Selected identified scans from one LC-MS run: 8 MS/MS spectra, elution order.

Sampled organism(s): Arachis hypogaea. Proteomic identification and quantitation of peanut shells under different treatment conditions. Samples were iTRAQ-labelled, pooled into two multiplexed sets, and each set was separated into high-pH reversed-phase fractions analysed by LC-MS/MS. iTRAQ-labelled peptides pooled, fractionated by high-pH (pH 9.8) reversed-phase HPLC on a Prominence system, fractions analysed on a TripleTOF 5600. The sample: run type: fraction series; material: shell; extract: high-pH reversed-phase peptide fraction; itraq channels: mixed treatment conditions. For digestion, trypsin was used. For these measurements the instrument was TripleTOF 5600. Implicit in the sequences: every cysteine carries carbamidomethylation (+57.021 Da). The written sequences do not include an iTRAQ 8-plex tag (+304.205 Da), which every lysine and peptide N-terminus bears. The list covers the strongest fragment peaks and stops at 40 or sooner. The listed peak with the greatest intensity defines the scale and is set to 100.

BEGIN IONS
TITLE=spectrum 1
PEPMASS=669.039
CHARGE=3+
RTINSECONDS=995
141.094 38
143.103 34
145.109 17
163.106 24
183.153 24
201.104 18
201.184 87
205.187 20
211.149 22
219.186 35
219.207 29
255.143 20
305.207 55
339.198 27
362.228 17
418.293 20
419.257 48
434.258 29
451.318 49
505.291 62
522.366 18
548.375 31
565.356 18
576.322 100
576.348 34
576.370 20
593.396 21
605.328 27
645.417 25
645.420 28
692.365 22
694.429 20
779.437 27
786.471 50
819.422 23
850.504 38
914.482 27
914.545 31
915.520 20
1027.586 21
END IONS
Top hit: EAAPLQIQAGEAAK
Conf.: confident, 99%
Matched intensity: 33%
Bonds covered: 9 of 13
Species: Arachis hypogaea
What each peak is: 576.32 b(3), 505.29 b(2), 786.47 b(5), 451.32 y(1), 850.50 y(6), 914.55 b(6), 434.26 b(1), 593.40 y(3), 576.37 y(3)-NH3, 522.37 y(2)

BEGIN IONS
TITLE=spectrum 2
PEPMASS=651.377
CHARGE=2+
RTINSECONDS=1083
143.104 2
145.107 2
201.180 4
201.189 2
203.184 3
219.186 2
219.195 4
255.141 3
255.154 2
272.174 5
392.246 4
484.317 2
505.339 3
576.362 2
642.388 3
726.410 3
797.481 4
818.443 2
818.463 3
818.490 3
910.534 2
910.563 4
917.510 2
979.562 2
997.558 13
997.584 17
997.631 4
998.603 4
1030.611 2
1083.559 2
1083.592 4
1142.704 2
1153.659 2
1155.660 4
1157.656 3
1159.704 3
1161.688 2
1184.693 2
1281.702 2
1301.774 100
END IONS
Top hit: SLAQNVLPR
Conf.: probable, 90%
Matched intensity: 57%
Bonds covered: 5 of 8
What each peak is: 1301.77 precursor, 272.17 y(2), 392.25 b(1), 642.39 precursor-H2O++, 726.41 y(6), 505.34 b(2), 818.46 b(5), 255.14 y(2)-NH3, 910.53 y(8), 484.32 y(4), 576.36 b(3), 1030.61 b(7)

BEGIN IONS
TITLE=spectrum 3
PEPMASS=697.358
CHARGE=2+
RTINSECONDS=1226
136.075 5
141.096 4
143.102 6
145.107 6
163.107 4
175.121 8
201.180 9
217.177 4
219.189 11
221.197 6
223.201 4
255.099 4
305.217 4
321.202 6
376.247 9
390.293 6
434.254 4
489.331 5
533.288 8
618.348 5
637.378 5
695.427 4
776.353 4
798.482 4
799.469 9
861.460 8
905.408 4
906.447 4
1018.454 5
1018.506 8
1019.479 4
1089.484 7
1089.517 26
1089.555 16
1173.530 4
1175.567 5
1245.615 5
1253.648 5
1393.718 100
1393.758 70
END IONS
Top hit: ALENEMLNR
Conf.: probable, 90%
Matched intensity: 12%
Bonds covered: 4 of 8
What each peak is: 376.25 b(1), 861.46 b(5), 1018.51 y(8), 533.29 y(4), 175.12 y(1), 489.33 b(2), 905.41 y(7)

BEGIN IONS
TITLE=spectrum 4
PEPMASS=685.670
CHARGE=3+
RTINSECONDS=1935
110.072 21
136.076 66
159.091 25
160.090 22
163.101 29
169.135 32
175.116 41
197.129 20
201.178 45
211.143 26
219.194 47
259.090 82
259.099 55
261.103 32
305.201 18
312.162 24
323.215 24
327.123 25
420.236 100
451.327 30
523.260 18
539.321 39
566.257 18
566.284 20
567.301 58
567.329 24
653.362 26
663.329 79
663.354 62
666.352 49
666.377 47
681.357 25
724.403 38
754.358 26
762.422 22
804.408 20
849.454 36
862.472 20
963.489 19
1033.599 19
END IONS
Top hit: DFVPVDDNSVPLYDR
Conf.: confident, 99%
Matched intensity: 36%
Bonds covered: 9 of 14
What each peak is: 420.24 b(1), 136.08 imm. Y, 663.35 y(5), 567.30 b(2), 666.38 b(3), 175.12 y(1), 539.32 a(2), 849.45 y(7), 762.42 y(6), 566.28 y(4), 963.49 y(8)

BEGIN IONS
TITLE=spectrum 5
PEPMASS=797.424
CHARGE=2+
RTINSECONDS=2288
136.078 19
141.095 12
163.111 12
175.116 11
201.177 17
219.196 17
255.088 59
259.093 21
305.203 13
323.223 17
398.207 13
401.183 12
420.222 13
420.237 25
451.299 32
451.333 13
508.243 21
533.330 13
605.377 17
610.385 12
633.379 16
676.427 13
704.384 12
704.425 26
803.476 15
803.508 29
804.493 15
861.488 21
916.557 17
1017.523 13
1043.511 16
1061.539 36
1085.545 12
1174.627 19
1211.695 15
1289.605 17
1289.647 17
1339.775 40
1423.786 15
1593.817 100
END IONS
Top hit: DLPVELDEFGR
Conf.: probable, 90%
Matched intensity: 17%
Bonds covered: 4 of 10
What each peak is: 1061.54 y(9), 420.24 b(1), 508.24 y(4), 1174.63 y(10), 1043.51 y(9)-H2O, 533.33 b(2), 175.12 y(1)

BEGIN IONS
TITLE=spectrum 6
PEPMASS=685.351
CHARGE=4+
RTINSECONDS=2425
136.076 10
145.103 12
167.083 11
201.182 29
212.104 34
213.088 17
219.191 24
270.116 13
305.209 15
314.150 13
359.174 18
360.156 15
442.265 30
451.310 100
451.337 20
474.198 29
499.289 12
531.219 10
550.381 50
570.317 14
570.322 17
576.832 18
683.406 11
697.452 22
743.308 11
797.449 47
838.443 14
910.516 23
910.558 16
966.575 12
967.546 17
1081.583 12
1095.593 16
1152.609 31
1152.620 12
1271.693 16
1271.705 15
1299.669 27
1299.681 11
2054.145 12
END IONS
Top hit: HGAINLGQGFPNFDGPDFVK
Conf.: confident, 99%
Matched intensity: 52%
Bonds covered: 15 of 19
What each peak is: 451.31 y(1), 550.38 y(2), 797.45 b(5), 442.27 b(1), 697.45 y(3), 576.83 b(9)++, 570.32 b(3), 967.55 b(7), 1095.59 b(8), 910.56 b(6), 305.21 tag ion, 1271.71 a(10), 966.58 y(6), 499.29 b(2), 1152.62 b(9), 1081.58 y(7), 1299.68 b(10), 683.41 b(4)

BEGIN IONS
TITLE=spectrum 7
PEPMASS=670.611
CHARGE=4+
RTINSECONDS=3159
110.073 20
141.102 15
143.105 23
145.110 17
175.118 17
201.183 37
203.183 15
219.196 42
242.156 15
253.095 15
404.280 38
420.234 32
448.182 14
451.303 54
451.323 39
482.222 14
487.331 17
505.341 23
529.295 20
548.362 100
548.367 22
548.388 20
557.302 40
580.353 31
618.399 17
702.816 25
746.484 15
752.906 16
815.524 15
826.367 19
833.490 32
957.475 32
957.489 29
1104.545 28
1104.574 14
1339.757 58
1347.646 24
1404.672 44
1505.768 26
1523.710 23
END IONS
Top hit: DHISAEFQDGFLQIIIPK
Conf.: probable, 90%
Matched intensity: 27%
Bonds covered: 8 of 17
What each peak is: 1404.67 b(10), 557.30 b(2), 451.32 y(1), 420.23 b(1), 957.49 b(6), 1347.65 b(9), 548.37 y(2), 110.07 imm. H, 529.30 a(2), 1104.57 b(7), 448.18 int FQDG

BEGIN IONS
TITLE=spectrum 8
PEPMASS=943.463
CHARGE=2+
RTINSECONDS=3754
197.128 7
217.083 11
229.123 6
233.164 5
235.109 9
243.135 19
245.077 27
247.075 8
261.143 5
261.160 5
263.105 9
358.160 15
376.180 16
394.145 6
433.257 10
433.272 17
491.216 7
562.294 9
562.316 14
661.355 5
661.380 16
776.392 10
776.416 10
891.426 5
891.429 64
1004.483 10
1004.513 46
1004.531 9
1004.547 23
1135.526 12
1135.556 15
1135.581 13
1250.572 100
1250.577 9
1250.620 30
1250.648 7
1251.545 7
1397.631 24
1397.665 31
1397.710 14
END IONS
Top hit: QEVDDLMDFIDEI
Conf.: confident, 99%
Matched intensity: 39%
Bonds covered: 10 of 12
Species: Arachis hypogaea
What each peak is: 891.43 b(5), 1004.51 b(6), 1397.67 b(9), 243.14 y(2)-H2O, 433.27 b(1), 661.38 b(3), 358.16 y(3)-H2O, 1135.56 b(7), 562.32 b(2), 776.42 b(4), 1250.58 b(8), 261.14 y(2)